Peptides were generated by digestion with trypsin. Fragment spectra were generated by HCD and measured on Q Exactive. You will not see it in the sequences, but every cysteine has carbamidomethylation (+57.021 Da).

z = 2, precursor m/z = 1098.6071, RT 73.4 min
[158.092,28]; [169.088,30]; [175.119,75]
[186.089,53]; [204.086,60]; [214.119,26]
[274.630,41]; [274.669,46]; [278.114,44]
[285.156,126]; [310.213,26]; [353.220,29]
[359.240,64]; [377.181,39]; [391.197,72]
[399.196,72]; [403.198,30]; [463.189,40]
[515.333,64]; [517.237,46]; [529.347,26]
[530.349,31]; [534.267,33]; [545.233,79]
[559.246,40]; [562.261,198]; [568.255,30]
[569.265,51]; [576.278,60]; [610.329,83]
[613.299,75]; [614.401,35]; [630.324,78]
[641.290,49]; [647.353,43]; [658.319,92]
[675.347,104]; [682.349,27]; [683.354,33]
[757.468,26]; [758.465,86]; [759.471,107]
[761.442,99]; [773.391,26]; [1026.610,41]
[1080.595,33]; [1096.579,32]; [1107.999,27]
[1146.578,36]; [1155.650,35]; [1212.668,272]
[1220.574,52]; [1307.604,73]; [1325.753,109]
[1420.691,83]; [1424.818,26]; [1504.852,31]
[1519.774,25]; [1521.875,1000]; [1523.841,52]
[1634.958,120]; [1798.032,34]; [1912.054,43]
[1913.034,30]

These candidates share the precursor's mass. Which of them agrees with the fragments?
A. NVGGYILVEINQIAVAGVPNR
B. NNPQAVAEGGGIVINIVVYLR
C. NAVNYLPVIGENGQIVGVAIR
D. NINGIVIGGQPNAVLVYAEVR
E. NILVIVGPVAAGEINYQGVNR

NAVNYLPVIGENGQIVGVAIR, candidate C.

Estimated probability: 0.99
Labelled peaks: y1 +R 175.119, y3 +AI 359.240, y5 +GV 515.333, y6 +V 614.401, y10 1026.610, y11 +E 1155.650, y12 +G 1212.668, y13 +I 1325.753, y14 +V 1424.818, y15 +P 1521.875, y15²⁺ 761.442, y16 +L 1634.958, y17 +Y 1798.032, y18 +N 1912.054, b2 +NA 186.089, b3 +V 285.156, b4 +N 399.196, b5 +Y 562.261, b6 +L 675.347, y15-NH3 1504.852, b5-NH3 545.233, b6-NH3 658.319, a2 158.092, a5 534.267, a6 647.353, VN internal 214.119, NY internal 278.114, LPV internal 310.213, VNY internal 377.181, NYL internal 391.197